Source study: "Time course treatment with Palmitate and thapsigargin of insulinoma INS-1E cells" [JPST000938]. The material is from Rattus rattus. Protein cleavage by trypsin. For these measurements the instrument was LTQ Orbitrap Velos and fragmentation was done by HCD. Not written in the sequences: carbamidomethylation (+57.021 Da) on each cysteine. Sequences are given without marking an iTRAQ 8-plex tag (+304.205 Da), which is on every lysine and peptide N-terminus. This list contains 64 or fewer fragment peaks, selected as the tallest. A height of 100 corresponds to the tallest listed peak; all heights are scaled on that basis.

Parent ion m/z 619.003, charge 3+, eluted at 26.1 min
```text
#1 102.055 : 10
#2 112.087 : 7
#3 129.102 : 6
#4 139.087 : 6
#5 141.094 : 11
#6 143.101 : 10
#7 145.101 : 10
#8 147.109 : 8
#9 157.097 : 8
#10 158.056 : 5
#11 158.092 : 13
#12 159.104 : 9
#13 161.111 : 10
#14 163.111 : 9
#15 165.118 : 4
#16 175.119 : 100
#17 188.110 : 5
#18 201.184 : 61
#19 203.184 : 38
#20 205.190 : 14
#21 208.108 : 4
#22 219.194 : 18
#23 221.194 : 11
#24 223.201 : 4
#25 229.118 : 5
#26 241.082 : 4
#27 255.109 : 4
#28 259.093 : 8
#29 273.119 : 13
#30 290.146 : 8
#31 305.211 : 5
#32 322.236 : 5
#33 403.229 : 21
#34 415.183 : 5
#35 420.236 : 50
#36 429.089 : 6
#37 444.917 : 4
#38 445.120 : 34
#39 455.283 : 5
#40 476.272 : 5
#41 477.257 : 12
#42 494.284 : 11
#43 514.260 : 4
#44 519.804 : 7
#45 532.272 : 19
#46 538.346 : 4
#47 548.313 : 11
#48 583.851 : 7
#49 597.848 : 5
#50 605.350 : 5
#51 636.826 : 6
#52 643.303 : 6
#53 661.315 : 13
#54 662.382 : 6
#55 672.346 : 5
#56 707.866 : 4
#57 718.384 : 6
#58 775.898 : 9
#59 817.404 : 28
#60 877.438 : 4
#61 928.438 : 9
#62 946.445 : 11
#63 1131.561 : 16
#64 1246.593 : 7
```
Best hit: DGKEGVEEIDR (almost certain)
Modifications: only the fixed ones | Molecular formula: C64[13C]14H131N21[15N]2O28 | Theoretical neutral mass: 1853.9944 Da | Bonds covered: 10 of 10 | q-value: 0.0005
Ions assigned: {"imm(E)": 102.055, "imm(R-NH3)": 112.087, "internal GV-CO": 129.102, "internal GV": 157.097, "y1-NH3": 158.092, "y1": 175.119, "internal VE": 229.118, "internal EE-H2O": 241.082, "internal EE": 259.093, "y2-NH3": 273.119, "y2": 290.146, "cleaved tag": 305.211, "y3": 403.229, "internal EGVE": 415.183, "b1": 420.236, "b3^2": 455.283, "b2": 477.257, "y4-H2O": 514.260, "b4^2": 519.804, "y4": 532.272, "b5^2": 548.313, "b6^2": 597.848, "y5-H2O": 643.303, "y5": 661.315, "y10^2": 718.384, "y7": 817.404, "y8-H2O": 928.438, "y8": 946.445}